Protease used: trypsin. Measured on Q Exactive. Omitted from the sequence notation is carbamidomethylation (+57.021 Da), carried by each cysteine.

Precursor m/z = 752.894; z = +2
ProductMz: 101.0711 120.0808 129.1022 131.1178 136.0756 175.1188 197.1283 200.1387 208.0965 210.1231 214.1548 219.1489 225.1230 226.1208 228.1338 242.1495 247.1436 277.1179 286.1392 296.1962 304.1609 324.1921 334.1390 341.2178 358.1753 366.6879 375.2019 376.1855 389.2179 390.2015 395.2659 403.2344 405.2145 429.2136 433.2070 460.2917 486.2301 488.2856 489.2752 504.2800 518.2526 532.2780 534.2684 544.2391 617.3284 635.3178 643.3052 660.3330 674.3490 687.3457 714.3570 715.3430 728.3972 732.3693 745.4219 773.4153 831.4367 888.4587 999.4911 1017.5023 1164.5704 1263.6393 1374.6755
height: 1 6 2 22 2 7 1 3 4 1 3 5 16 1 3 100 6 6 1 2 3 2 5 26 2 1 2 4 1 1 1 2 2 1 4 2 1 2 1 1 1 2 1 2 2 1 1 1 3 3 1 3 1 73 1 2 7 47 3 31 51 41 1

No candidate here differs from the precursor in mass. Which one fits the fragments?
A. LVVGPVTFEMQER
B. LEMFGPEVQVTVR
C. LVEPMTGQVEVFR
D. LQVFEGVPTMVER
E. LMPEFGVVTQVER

Candidate D. A count of matched b and y ions gives 2 for A, 1 for B, 2 for C, 17 for D and 3 for E.

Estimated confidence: confident, 99%
Peak assignments:
- 175.1188: y1
- 304.1609: y2
- 534.2684: y4
- 635.3178: y5
- 732.3693: y6
- 366.6879: y6++
- 831.4367: y7
- 888.4587: y8
- 1017.5023: y9
- 1164.5704: y10
- 1263.6393: y11
- 242.1495: b2
- 341.2178: b3
- 488.2856: b4
- 617.3284: b5
- 674.3490: b6
- 773.4153: b7
- 714.3570: y6-H2O
- 715.3430: y6-NH3
- 358.1753: y6-NH3++
- 999.4911: y9-H2O
- 1374.6755: y12-NH3
- 687.3457: y12-H2O++
- 225.1230: b2-NH3
- 324.1921: b3-NH3
- 214.1548: a2
- 460.2917: a4
- 745.4219: a7
- 197.1283: int VP
- 200.1387: int QV-CO
- 219.1489: int VF-CO
- 228.1338: int QV
- 247.1436: int VF
- 277.1179: int FE
- 286.1392: int EGV
- 334.1390: int FEG
- 375.2019: int QVF
- 376.1855: int VFE
- 429.2136: int VPTM
- 433.2070: int VFEG
- 101.0711: immonium Q
- 120.0808: immonium F